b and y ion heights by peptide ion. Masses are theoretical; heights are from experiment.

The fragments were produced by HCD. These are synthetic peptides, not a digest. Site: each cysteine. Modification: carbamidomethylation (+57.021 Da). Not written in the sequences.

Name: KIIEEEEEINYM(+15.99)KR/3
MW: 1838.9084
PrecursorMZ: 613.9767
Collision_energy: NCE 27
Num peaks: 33
175.1190 9 y1+
242.1863 19 b2+
303.2139 5 y2+
307.1600 5 y4++
355.2704 13 b3+
364.1814 15 y5++
420.7234 29 y6++
436.2240 2 b7++
450.2493 9 y3+
484.3130 5 b4+
485.2448 12 y7++
500.7453 5 b8++
549.7661 8 y8++
557.2874 1 b9++
613.3126 24 y4+
614.3088 999 b10++
678.8087 22 y10++
695.8405 1 b11++
727.3556 51 y5+
742.3981 12 b6+
743.3300 48 y11++
769.3582 2 b12++
799.8719 177 y12++
840.4396 14 y6+
856.4140 87 y13++
871.4407 17 b7+
969.4822 7 y7+
1000.4833 40 b8+
1098.5248 3 y8+
1113.5674 7 b9+
1227.5674 4 y9+
1356.6100 2 y10+
1485.6526 1 y11+

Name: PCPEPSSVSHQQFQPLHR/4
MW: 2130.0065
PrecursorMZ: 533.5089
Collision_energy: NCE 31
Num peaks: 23
175.1190 131 y1+
258.0907 478 b2+
261.6610 115 y4++
312.1779 100 y2+
425.2619 47 y3+
484.1860 264 b4+
522.3147 999 y4+
549.9498 104 y14+++
595.8125 54 y9++
603.7640 66 b11++
625.3150 54 y16+++
639.3286 85 y10++
650.3733 70 y5+
667.7933 342 b12++
688.8627 49 y11++
732.3787 91 y12++
741.3275 138 b13++
755.3029 52 b7+
775.8948 76 y13++
797.4417 46 y6+
805.3568 56 b14++
824.4211 323 y14++
925.5002 44 y7+

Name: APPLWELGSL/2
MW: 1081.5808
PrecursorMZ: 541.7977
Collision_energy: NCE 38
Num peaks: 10
132.1019 999 y1+
169.0972 422 b2+
219.1339 617 y2+
266.1499 309 b3+
276.1554 118 y3+
379.2340 313 b4+
565.3133 195 b5+
694.3559 337 b6+
807.4399 80 b7+
864.4614 100 b8+

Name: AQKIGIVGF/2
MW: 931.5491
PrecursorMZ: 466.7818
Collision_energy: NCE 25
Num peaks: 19
166.0863 562 y1+
200.1030 383 b2+
223.1077 999 y2+
306.1974 13 b6++
322.1761 221 y3+
328.1979 66 b3+
355.7316 20 b7++
384.2423 18 b8++
431.2633 99 y8++
435.2602 24 y4+
441.2820 108 b4+
492.2816 32 y5+
498.3035 71 b5+
605.3657 127 y6+
611.3875 336 b6+
710.4559 464 b7+
733.4607 956 y7+
767.4774 181 b8+
861.5193 33 y8+

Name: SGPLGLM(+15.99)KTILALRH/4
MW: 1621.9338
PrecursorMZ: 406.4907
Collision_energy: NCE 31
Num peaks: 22
145.0608 348 b2+
156.0768 999 y1+
213.1346 40 y3++
242.1135 113 b3+
248.6532 94 y4++
305.1952 151 y5++
312.1779 150 y2+
361.7372 62 y6++
412.2610 61 y7++
423.5884 92 y11+++
425.2619 400 y3+
461.2831 120 y12+++
476.3085 104 y8++
493.6340 60 y13+++
496.2990 969 y4+
549.8262 88 y9++
609.3831 740 y5+
634.8790 430 y11++
691.4210 201 y12++
722.4672 228 y6+
823.5148 248 y7+
951.6098 57 y8+

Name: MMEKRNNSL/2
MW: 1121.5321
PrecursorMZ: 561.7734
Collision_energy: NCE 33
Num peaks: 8
263.0883 242 b2+
392.1308 96 b3+
430.7329 72 y7++
496.2531 499 y8++
603.3209 129 y5+
731.4158 406 y6+
860.4584 999 y7+
991.4990 389 y8+

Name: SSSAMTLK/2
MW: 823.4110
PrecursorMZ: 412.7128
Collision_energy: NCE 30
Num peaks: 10
147.1128 310 y1+
175.0713 378 b2+
260.1969 280 y2+
325.6807 9 y6++
361.2445 276 y3+
369.1967 11 y7++
492.2850 322 y4+
563.3221 386 y5+
650.3542 999 y6+
737.3862 236 y7+